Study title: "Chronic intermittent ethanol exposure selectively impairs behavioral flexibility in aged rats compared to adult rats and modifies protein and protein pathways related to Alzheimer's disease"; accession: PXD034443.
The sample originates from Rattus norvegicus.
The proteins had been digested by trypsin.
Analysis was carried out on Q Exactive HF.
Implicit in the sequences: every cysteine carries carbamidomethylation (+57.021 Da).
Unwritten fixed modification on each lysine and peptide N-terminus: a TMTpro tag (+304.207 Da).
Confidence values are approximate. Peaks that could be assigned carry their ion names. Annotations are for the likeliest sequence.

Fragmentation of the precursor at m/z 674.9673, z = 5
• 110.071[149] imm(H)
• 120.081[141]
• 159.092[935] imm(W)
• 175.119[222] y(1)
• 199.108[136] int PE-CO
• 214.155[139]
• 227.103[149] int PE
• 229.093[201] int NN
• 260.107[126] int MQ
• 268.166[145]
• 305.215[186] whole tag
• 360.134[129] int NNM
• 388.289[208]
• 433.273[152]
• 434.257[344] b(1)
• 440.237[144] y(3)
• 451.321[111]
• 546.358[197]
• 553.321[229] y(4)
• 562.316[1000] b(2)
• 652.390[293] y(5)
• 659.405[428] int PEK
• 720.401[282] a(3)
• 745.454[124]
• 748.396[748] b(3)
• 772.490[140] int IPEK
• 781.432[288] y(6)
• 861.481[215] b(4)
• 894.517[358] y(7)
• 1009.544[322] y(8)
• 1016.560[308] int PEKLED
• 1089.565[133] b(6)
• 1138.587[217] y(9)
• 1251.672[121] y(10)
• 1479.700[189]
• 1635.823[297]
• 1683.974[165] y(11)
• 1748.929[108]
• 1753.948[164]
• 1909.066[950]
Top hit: EQWLNNMQIPEKLEDLEVIQHR 99%
PTMs: only the fixed ones
Intensity explained: 73%
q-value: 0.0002
Protein match: Spectrin beta chain (Sptbn1, A6JQC5)
Position in protein: 869-890
Taxon: Rattus norvegicus
Neutral mass: 3369.800 Da
Residues whose order the peaks leave open: M7-E11, Q20-H21